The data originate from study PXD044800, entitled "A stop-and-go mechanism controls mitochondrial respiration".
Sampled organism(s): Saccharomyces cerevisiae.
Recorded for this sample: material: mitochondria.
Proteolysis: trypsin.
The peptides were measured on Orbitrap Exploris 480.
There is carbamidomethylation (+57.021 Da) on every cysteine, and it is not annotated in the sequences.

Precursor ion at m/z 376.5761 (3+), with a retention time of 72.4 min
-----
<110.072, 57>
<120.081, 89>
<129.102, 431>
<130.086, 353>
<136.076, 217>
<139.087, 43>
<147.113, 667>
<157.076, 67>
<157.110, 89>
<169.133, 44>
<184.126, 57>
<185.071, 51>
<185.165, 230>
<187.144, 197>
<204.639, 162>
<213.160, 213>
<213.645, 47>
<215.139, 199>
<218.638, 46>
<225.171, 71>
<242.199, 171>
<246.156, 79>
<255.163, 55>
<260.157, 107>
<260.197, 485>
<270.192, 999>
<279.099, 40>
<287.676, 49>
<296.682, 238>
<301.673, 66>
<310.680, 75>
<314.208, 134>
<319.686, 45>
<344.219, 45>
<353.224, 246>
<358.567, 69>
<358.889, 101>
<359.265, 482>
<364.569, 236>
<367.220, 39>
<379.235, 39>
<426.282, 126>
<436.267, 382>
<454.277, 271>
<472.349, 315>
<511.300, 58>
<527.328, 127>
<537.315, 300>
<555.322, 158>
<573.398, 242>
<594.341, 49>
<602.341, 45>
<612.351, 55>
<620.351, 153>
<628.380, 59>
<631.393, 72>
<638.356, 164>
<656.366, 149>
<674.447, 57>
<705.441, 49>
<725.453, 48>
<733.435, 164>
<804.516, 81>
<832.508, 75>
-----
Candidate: RLPSTTIVIK
Match confidence: 99%
Modifications: none
Chemical formula: C51H94N14O14
Monoisotopic mass: 1126.7074 Da
Mass error: -0.8 ppm
Matched intensity: 66%
Backbone bonds with an ion: 8 of 9
Species: Saccharomyces cerevisiae
Fragment annotation: y1 147.113, y2 260.197, y3 359.265, y4 472.349, y5 573.398, y6 674.447, b2 270.192, b3^2 184.126, b4 454.277, b5 555.322, y1-H2O 129.102, y1-NH3 130.086, b4-H2O 436.267, b4-H2O^2 218.638, b5-H2O 537.315, b6-H2O 638.356, b6-H2O^2 319.686, a2 242.199, a4 426.282, a5 527.328, int(IV-CO) 185.165, int(TI-CO) 187.144, int(IV) 213.160, int(TI) 215.139, int(TIV) 314.208